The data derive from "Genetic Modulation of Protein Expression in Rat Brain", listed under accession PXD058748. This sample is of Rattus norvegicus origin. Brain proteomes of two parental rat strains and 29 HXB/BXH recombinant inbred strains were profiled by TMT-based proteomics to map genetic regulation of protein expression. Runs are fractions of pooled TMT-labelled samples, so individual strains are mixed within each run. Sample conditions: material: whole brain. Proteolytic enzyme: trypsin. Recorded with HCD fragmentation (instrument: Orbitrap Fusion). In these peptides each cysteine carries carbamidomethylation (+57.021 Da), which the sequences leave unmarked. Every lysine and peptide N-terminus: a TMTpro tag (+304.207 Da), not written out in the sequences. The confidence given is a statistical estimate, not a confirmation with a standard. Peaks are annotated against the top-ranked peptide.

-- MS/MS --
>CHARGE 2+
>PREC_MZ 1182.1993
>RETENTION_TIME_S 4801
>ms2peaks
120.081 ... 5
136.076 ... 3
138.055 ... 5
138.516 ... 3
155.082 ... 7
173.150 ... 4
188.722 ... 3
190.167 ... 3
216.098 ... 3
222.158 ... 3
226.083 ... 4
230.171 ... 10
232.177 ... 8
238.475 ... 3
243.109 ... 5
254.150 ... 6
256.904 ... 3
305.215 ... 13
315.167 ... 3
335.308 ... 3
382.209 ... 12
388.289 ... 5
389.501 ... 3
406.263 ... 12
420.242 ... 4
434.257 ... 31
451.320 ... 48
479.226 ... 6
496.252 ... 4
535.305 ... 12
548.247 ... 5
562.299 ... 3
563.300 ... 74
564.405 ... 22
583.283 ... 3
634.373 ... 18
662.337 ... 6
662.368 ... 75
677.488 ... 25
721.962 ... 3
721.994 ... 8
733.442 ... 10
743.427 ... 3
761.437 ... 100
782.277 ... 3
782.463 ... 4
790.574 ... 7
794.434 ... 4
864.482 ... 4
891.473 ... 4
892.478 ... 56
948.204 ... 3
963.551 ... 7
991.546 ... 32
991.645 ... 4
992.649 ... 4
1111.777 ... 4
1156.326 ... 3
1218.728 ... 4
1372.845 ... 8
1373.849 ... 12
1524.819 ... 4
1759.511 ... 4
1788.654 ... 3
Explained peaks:
ion	m/z
y1 +K	451.320
y2 +L	564.405
y3 +L	677.488
y4 +L	790.574
y6 +NS	991.645
y10	1372.845
b1 +E	434.257
b2 +E	563.300
b3 +V	662.368
b4 +V	761.437
b5 +M	892.478
b6 +V	991.546
b4-H2O	743.427
a1	406.263
a2	535.305
a3	634.373
a4	733.442
a5	864.482
a6	963.551
int(PG)	155.082
int(QN)	243.109
int(VPG)	254.150
int(NSL)	315.167
int(PGVQ)	382.209
int(PGVQN)	496.252
int(PGVQNS)	583.283
tag ion	305.215
y6 M+1	992.649
y10 M+1	1373.849
Proposed peptide: EEVVMVPGVQNSLLLK
Conf.: 0.99
Modifications: only the fixed ones; Molecular formula: C94[13C]14H185N21[15N]4O30S; Precursor error: +2.1 ppm; Matched intensity: 81%; Bond coverage: 11 of 15; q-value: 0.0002; From protein: Collagen alpha-1(XIV) chain (Col14a1, A6HRH1); Protein positions: 779-794; Neutral mass: 2362.384 Da; Order taken from the database: P7-Q10, N11-S12